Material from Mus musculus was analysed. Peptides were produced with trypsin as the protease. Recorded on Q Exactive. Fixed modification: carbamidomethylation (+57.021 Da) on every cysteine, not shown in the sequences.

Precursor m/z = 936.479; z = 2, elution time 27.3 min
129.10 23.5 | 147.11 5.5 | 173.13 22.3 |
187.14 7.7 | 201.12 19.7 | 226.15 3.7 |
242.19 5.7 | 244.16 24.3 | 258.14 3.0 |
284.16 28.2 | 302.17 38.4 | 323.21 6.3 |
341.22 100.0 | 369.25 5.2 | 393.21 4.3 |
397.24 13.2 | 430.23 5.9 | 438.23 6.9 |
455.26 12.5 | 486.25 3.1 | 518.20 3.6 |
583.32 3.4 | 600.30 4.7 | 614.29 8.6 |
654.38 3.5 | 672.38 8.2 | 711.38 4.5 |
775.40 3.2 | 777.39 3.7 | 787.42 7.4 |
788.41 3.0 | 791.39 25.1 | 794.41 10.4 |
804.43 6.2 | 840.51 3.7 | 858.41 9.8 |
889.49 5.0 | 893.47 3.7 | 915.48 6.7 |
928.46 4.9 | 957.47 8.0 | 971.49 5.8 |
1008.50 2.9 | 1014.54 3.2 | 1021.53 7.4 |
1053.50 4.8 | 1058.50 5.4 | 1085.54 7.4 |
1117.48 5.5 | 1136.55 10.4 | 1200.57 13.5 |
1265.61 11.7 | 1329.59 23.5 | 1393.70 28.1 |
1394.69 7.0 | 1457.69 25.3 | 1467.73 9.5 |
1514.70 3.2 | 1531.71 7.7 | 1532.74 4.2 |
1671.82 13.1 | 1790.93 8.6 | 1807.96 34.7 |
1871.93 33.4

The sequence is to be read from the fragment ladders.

Charge 2+ and m/z 936.479 put the neutral mass of the precursor at 1870.943 Da.

y fragments, read from the C-terminus, starting with one water and one proton (19.018):
y1 147.11: +128.09 = K
y2 244.16: +97.05 = P
y3 341.22: +97.06 = P
y4 455.26: +114.04 = N
y5 583.32: +128.06 = Q
y6 711.38: +128.06 = Q
y7 858.41: +147.03 = M(+15.99)
y8 957.47: +99.06 = V
y9 1085.54: +128.07 = Q
y10 1200.57: +115.03 = D
y12 1457.69: +257.12 = a gap consistent with A + W, or E + K, or E + Q
y14 1671.82: +214.13 = a gap consistent with L/I + T
The gap from the last y ion to the whole peptide (MH+) is 200.13, which corresponds to a gap consistent with L/I + S, or T + V

b series from the N-terminal end, starting value H+ (1.007):
b2 201.12: +200.11 = a gap consistent with L/I + S, or T + V
b3 302.17: +101.05 = T
b ion 787.42: +485.25 = a stretch that the mass alone does not identify
b ion 915.48: +128.06 = Q
b ion 1014.54: +99.06 = V

Between the cleavages of b 302.17 and y 1457.69, by the precursor mass: 113.10 = L/I

Putting the steps together: <200.11>TL<257.12>DQVM(ox)QQNPPK. This is not a full sequence. L = Leu or Ile.

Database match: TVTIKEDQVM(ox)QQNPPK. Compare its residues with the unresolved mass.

TV accounts for the 200.11 gap (calc. 200.116).
KE accounts for the 257.12 gap (calc. 257.138).
Whole peptide: calculated 1870.946 Da, measured 1870.943.

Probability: 0.99
Peak identities: 341.22 [y(3)], 302.17 [b(3)], 284.16 [b(3)-H2O], 1393.70 [y(12)-CH4SO], 1457.69 [y(12)], 244.16 [y(2)], 129.10 [y(1)-H2O], 1329.59 [y(11)], 173.13 [a(2)], 201.12 [b(2)], 1200.57 [y(10)], 397.24 [b(4)-H2O], 1671.82 [y(14)], 455.26 [y(4)], 1265.61 [y(11)-CH4SO], 794.41 [y(7)-CH4SO], 858.41 [y(7)], 957.47 [y(8)], 1085.54 [y(9)], 787.42 [b(7)], 438.23 [y(4)-NH3], 915.48 [b(8)], 323.21 [y(3)-H2O], 242.19 [int(IK)], 147.11 [y(1)], 711.38 [y(6)], 226.15 [y(2)-H2O], 777.39 [y(13)-NH3++], 518.20 [int(M(ox)QQN)], 654.38 [b(6)-H2O], 583.32 [y(5)], 1014.54 [b(9)], 1514.70 [b(13)-NH3], 258.14 [int(KE)]